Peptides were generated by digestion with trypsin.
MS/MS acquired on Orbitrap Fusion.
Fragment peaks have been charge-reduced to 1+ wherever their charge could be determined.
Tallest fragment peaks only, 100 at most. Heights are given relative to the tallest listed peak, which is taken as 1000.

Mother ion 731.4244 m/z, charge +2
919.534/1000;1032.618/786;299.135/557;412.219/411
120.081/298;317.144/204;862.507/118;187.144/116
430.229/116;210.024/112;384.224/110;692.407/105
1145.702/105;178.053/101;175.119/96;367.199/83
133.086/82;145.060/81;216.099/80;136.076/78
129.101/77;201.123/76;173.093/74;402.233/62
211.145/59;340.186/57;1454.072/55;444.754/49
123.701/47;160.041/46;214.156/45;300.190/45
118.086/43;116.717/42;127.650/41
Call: SGATIIGGLLFGLSR
Est. probability: 0.99
PTMs: none
Formula: C66H112N18O19
Mass error: -0.6 ppm
Bonds covered: 8 of 14
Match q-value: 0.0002
Precursor neutral mass: 1460.834 Da
Residues whose order the peaks leave open: S1-G2, G8-L9, L10-S14
Peak annotations: 120.08 Imm-F; 145.06 b2; 173.09 int AT; 175.12 y1; 201.12 int LS; 216.10 b3; 299.14 b4-H2O; 317.14 b4; 402.23 a5; 412.22 b5-H2O; 430.23 b5; 692.41 y6; 862.51 y8; 919.53 y9; 1032.62 y10; 1145.70 y11